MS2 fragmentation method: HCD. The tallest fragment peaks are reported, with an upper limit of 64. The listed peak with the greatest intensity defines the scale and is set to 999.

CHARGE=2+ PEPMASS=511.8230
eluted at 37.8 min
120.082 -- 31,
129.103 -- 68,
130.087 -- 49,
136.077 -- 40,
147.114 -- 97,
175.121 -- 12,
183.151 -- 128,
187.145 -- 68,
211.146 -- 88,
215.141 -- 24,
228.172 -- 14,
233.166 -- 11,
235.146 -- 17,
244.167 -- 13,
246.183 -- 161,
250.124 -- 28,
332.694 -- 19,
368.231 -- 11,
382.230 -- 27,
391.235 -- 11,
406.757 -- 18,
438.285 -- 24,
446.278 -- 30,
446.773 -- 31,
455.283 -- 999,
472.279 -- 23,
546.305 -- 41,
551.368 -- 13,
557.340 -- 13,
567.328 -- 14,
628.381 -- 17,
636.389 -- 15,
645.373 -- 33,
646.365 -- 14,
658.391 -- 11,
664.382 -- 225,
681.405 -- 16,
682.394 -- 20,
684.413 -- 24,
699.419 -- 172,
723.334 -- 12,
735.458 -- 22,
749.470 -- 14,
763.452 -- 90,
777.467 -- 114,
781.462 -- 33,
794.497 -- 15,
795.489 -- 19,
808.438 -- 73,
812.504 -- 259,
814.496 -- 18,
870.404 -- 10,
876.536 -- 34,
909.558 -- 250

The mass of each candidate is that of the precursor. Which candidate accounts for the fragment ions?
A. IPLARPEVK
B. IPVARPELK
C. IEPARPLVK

A, i.e. IPLARPEVK.

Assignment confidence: near certain, 99%
Matched peaks: 147.114 is y1, 246.183 is y2, 472.279 is y4, 628.381 is y5, 699.419 is y6, 812.504 is y7, 406.757 is y7^2, 909.558 is y8, 455.283 is y8^2, 211.146 is b2, 551.368 is b5, 777.467 is b7, 876.536 is b8, 129.103 is y1-H2O, 130.087 is y1-NH3, 228.172 is y2-H2O, 681.405 is y6-H2O, 682.394 is y6-NH3, 794.497 is y7-H2O, 446.278 is y8-H2O^2, 446.773 is y8-NH3^2, 183.151 is a2, 749.470 is a7, 438.285 is internal PLAR, 664.382 is internal PLARPE